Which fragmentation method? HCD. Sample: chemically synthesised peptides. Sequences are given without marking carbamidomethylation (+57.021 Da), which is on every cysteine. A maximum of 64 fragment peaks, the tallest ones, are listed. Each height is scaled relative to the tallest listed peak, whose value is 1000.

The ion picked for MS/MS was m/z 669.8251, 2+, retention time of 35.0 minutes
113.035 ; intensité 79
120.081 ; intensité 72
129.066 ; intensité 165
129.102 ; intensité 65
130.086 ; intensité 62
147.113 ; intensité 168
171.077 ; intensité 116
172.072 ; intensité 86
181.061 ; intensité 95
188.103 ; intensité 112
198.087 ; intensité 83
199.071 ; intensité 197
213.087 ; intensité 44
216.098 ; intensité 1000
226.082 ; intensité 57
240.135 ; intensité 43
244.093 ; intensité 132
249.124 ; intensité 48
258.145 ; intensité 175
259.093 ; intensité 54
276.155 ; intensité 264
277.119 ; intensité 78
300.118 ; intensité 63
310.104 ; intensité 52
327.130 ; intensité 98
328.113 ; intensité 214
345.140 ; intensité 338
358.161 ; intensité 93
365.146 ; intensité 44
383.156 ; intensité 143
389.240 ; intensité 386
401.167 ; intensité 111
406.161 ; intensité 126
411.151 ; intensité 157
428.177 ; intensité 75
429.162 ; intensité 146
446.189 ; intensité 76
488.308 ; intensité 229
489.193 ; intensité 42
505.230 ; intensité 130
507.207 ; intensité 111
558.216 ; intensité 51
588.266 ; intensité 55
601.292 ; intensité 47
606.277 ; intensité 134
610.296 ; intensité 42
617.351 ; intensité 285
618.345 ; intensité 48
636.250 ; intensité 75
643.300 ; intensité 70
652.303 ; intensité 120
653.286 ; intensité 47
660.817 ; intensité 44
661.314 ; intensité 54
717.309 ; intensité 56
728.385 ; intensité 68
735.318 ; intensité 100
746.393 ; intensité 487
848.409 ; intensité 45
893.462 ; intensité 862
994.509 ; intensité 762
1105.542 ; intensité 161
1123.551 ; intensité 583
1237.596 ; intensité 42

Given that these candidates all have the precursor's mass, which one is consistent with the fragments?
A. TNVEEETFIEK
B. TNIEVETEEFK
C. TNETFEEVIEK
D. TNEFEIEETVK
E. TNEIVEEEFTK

Final answer: C, TNETFEEVIEK. The counts of b and y ions that match are 6 for A, 4 for B, 13 for C, 6 for D and 6 for E.

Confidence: confident, 99%
Annotation: 147.113 y1 | 276.155 y2 | 389.240 y3 | 488.308 y4 | 617.351 y5 | 746.393 y6 | 893.462 y7 | 994.509 y8 | 1123.551 y9 | 1237.596 y10 | 216.098 b2 | 345.140 b3 | 446.189 b4 | 129.102 y1-H2O | 130.086 y1-NH3 | 258.145 y2-H2O | 728.385 y6-H2O | 1105.542 y9-H2O | 610.296 y10-H2O++ | 198.087 b2-H2O | 199.071 b2-NH3 | 327.130 b3-H2O | 328.113 b3-NH3 | 428.177 b4-H2O | 429.162 b4-NH3 | 188.103 a2 | 660.817 precursor-H2O++ | 661.314 precursor-NH3++ | 226.082 internal-NE-H2O | 244.093 internal-NE | 249.124 internal-TF | 259.093 internal-EE | 277.119 internal-FE | 358.161 internal-EEV | 406.161 internal-FEE | 505.230 internal-FEEV | 507.207 internal-ETFE | 120.081 Imm-F